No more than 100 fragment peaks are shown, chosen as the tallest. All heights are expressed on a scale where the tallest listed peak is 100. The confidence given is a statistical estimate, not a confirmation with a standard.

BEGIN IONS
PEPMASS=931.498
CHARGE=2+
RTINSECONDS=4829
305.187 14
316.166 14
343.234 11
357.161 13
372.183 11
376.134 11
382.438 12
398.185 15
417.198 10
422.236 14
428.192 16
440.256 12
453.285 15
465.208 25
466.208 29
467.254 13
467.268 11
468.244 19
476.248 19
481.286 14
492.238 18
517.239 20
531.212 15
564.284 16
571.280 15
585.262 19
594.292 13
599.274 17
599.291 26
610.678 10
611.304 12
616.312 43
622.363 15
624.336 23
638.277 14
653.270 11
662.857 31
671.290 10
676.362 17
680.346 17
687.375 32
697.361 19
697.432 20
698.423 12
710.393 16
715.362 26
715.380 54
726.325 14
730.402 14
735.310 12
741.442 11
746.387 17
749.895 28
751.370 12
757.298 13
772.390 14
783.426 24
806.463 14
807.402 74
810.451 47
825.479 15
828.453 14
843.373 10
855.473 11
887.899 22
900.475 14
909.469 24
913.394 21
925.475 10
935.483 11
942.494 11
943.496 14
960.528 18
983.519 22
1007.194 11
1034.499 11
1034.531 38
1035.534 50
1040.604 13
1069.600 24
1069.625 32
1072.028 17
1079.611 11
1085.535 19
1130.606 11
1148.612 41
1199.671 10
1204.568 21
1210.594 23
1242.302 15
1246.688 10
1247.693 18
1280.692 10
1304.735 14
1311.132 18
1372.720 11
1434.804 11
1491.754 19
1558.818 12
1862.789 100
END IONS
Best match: SLGINMVLGGIGSVVC[+57.0215]ASK
Certainty: 99%
Modified residues: carbamidomethylation on C16 | Calculated monoisotopic mass: 1860.9801 Da | Backbone bonds with an ion: 9 of 18 | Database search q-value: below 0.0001 | Measured neutral mass: 1860.981 Da | Order taken from the database: S1-I4, N5-M6, G12-V14, A17-K19
Assignments: 807.40 y8 | 715.38 b7 | 810.45 b8-H2O | 616.31 b6 | 1034.53 y11 | 599.29 b6-NH3 | 465.21 y4 | 468.24 b5-NH3 | 697.36 b7-H2O | 1491.75 y15 | 680.35 y14-H2O^2 | 746.39 y15^2 | 564.28 y5 | 305.19 y3 | 828.45 b8 | 467.25 b5-H2O | 942.49 b10 | 1130.61 y12-NH3 | 1246.69 y13 | 1280.69 b14-H2O | 925.48 b10-NH3

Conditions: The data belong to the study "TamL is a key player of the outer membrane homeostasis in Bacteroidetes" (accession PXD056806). Source organism: Flavobacterium johnsoniae. Experimental condition: medium: CYE medium. Digestion was done with trypsin. MS used: timsTOF Pro.